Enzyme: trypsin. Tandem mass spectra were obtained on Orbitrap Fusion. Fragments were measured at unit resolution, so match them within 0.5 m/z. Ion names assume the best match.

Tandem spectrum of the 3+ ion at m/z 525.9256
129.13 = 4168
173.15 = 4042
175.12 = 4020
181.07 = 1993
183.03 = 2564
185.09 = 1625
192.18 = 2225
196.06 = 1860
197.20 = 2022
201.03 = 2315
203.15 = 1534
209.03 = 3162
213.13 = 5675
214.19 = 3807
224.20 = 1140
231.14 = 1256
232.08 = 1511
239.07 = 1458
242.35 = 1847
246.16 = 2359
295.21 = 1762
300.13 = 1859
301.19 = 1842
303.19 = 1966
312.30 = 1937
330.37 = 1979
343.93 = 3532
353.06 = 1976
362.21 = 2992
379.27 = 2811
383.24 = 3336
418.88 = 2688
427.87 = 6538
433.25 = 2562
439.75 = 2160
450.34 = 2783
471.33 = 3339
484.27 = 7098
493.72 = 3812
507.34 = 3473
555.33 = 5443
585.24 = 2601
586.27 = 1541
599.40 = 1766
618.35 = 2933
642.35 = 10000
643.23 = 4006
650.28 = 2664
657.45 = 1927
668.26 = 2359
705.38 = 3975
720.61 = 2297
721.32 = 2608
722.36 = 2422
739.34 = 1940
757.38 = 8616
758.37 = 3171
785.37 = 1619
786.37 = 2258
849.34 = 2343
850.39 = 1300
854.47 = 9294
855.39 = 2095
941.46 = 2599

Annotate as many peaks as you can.
175.12  y1
246.16  y2
383.24  y3
192.18  y3^2
484.27  y4
555.33  y5
642.35  y6
757.38  y7
854.47  y8
427.87  y8^2
941.46  y9
471.33  y9^2
599.40  y12^2
450.34  b4
507.34  b5
224.20  b2-H2O
433.25  b4-NH3
618.35  b6-NH3
379.27  b3 or y7^2
643.23  y6 M+1
758.37  y7 M+1
855.39  y8 M+1

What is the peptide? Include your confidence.
QIHAGQSPDSATHAR
Conf.: almost certain

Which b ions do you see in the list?
b4 and b5.